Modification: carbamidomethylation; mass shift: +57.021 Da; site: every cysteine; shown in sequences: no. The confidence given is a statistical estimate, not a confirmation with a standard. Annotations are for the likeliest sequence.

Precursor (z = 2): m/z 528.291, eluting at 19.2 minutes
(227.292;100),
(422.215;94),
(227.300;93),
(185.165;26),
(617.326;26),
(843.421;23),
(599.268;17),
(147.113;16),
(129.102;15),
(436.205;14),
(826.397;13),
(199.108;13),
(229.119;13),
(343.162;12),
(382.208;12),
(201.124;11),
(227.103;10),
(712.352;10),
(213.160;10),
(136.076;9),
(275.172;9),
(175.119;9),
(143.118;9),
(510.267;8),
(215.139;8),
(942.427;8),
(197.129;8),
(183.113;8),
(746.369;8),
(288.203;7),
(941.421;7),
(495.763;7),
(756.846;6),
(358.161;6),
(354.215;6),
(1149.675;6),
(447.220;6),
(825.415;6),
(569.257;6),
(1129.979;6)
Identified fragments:
147.11	y(1) +K
275.17	y(2) +Q
447.22	y(4) +GD
617.33	y(6) +AV
746.37	y(7) +E
843.42	y(8) +P
422.22	y(8)^2
213.16	b(2) +LV
129.10	y(1)-H2O
825.42	y(8)-H2O
826.40	y(8)-NH3
185.17	a(2)
343.16	int(AVGD)
569.26	int(PEAVGD)
Plausible peptides:
  LVPEAVGDQK (very strong)
Modified residues: none; Theoretical neutral mass: 1054.5659 Da; Matched intensity: 39%; Backbone bonds with an ion: 6 of 9; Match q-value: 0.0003; Protein's organism: Homo sapiens; Neutral mass: 1054.567 Da; Residues the ladder does not order: L1-V2, A5-V6, G7-D8

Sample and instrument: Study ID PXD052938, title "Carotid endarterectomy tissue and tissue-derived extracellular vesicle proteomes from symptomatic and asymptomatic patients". The sample analysed here came from Homo sapiens. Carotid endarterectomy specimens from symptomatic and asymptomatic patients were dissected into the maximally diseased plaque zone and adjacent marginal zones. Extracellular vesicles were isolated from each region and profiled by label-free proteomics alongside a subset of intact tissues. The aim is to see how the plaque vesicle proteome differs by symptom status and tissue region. Cleaved with trypsin. Setup: Orbitrap Exploris 480, HCD.